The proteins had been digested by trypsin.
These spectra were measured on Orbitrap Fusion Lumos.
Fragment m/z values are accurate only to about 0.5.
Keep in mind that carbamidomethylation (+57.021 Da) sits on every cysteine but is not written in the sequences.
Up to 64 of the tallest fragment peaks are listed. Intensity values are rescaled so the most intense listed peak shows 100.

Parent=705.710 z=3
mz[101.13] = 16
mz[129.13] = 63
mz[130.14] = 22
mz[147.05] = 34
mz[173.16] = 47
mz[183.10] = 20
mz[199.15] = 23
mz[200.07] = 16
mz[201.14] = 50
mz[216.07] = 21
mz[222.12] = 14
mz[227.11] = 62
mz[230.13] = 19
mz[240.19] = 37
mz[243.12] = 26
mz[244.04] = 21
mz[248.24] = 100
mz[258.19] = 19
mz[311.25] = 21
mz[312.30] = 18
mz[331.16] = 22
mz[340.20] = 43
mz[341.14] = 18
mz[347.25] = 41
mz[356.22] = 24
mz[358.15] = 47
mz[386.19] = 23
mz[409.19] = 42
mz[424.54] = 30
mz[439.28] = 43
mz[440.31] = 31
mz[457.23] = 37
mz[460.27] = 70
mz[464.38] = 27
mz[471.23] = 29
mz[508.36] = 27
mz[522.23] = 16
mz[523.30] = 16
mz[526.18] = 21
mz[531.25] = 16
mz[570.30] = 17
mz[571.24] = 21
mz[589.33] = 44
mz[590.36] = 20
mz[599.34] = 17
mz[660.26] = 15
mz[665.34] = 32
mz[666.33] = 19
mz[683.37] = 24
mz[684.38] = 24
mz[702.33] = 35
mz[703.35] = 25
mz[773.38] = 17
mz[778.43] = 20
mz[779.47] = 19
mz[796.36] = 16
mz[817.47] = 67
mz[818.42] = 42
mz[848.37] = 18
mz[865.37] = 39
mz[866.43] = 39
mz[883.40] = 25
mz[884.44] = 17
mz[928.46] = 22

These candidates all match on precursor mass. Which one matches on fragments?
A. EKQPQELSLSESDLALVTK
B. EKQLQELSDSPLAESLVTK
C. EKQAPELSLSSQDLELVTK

C, peptide EKQAPELSLSSQDLELVTK. How many b and y ions match? 11 for A, 10 for B and 17 for C.

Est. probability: 0.99
Peak annotations: y1 = 147.05 | y2 = 248.24 | y3 = 347.25 | y4 = 460.27 | y5 = 589.33 | y6 = 702.33 | y7 = 817.47 | y7(2+) = 409.19 | y12(2+) = 660.26 | y16(2+) = 865.37 | b2 = 258.19 | b3 = 386.19 | b4 = 457.23 | b6 = 683.37 | b7 = 796.36 | b8 = 883.40 | y1-H2O = 129.13 | y6-H2O = 684.38 | y8-NH3 = 928.46 | b6-H2O = 665.34 | b7-H2O = 778.43 | b8-NH3 = 866.43 | a3 = 358.15 | a2 or y2-H2O = 230.13 | y5 iso1 = 590.36 | y7 iso1 = 818.42 | b8 iso1 = 884.44